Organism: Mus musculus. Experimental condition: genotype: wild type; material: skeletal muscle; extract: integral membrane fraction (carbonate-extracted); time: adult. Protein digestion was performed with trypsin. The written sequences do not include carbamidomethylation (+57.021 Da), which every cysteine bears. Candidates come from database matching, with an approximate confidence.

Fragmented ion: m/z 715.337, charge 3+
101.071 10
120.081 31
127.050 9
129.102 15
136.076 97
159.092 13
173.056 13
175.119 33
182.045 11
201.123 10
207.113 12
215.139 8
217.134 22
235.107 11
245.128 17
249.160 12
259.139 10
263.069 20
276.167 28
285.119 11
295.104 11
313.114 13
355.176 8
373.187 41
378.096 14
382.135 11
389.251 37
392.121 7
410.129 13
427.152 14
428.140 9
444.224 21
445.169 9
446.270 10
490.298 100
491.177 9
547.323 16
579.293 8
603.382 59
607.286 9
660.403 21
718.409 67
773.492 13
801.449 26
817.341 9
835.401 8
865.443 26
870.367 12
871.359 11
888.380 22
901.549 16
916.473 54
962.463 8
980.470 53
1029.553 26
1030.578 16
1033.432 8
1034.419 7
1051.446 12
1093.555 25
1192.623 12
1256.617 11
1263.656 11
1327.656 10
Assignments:
mz,ion
175.119,y1 +R
276.167,y2 +T
389.251,y3 +L
490.298,y4 +T
603.382,y5 +L
718.409,y6 +D
865.443,y7 +M[Oxidation]
980.470,y8 +D
1093.555,y9 +L
1256.617,y10 +Y
1327.656,y11 +A
173.056,b2 +GD
445.169,b5 +GTN
817.341,b8 +PFQ
888.380,b9 +A
1051.446,b10 +Y
259.139,y2-NH3
801.449,y7-CH4SO
916.473,y8-CH4SO
962.463,y8-H2O
1029.553,y9-CH4SO
1192.623,y10-CH4SO
1263.656,y11-CH4SO
313.114,b4-H2O
427.152,b5-H2O
428.140,b5-NH3
870.367,b9-H2O
871.359,b9-NH3
1033.432,b10-H2O
1034.419,b10-NH3
207.113,int. AY-CO
215.139,int. LT
217.134,int. PF-CO
235.107,int. AY
245.128,int. PF
263.069,int. DM[Oxidation]
373.187,int. PFQ
378.096,int. DM[Oxidation]D
444.224,int. PFQA
491.177,int. LDM[Oxidation]D
607.286,int. PFQAY
101.071,Imm-Q
120.081,Imm-F
136.076,Imm-Y
Peptide call: GDGTNPFQAYLDM[Oxidation]DLTLTR (very strong, 99%)
Elemental formula: C92H142N24O33S | Theoretical neutral mass: 2142.9892 Da | Intensity explained: 82% | Bond coverage: 13 of 18 | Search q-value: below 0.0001 | Organism: Mus musculus